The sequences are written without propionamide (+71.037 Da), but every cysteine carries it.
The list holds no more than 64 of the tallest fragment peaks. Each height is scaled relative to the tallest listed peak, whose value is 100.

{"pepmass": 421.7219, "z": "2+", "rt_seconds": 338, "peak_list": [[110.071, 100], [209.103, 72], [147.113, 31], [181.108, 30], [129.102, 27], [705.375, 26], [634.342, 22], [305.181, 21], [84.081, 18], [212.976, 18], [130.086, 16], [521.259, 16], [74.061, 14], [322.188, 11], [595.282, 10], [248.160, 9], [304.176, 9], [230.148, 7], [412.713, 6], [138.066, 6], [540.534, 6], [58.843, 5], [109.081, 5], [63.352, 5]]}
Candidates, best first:
* HAVSEATK (confidence 99%)
Formula: C35H59N11O13; Precursor mass error: -0.2 ppm; Cleavages seen: 4 of 7; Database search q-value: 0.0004; Taxon: Bos taurus; Neutral mass: 841.429 Da
Ion assignments: immonium T at 74.061; immonium K-NH3 at 84.081; immonium H at 110.071; y1-H2O+ at 129.102; y1-NH3+ at 130.086; y1+ at 147.113; a2+ at 181.108; b2+ at 209.103; y2-H2O+ at 230.148; y2+ at 248.160; prec-H2O++ at 412.713; b6+ at 595.282; y6+ at 634.342; y7+ at 705.375

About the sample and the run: Sample organism: Bos taurus. Experimental condition: strain: German Holstein; material: kidney cortex and medulla; medium: total mixed ration, 15% crude protein. The sample was digested using trypsin. The instrument was Q Exactive HF.